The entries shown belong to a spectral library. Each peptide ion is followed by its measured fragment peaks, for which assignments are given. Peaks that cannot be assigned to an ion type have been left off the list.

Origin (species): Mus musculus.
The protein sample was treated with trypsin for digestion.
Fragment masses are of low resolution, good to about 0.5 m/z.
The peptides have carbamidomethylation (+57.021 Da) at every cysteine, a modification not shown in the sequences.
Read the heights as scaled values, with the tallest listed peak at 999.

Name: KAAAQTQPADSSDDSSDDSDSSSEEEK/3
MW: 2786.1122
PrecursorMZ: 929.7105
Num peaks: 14
405.1 367 y3
534.5 357 y4
699.3 999 b7
700.4 376 b7+i
701.3 427 y13^2
708.3 512 y6
758.7 370 y14^2
781.3 398 b16^2
795.5 880 y7
796.6 338 y7+i
867.5 380 b9
910.5 426 y8
997.3 358 y9 or b20^2
1227.5 392 y11
Certainty: 99%

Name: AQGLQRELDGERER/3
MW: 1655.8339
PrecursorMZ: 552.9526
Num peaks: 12
157.1 137 y1-18
175.1 253 y1
304.3 94 y2
323.8 999 y5^2
438.0 133 y7^2
442.3 133 y3-18
460.3 99 y3
502.6 125 y8^2
535.1 271 b10^2
729.6 167 y12^2
1011.6 236 b9
1012.6 160 b9+i
Certainty: 99%

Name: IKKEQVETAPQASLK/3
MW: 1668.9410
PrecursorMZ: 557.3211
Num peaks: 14
147.2 145 y1
322.4 366 y6^2
347.2 168 y3
400.3 157 y4-18
418.3 202 y4
499.3 204 b4
514.3 143 b9^2
627.3 155 b5 or b11^2
643.4 999 y6
644.4 376 y6+i
714.6 313 y7
715.5 174 y7+i
815.5 286 y8
944.7 151 y9
Certainty: 99%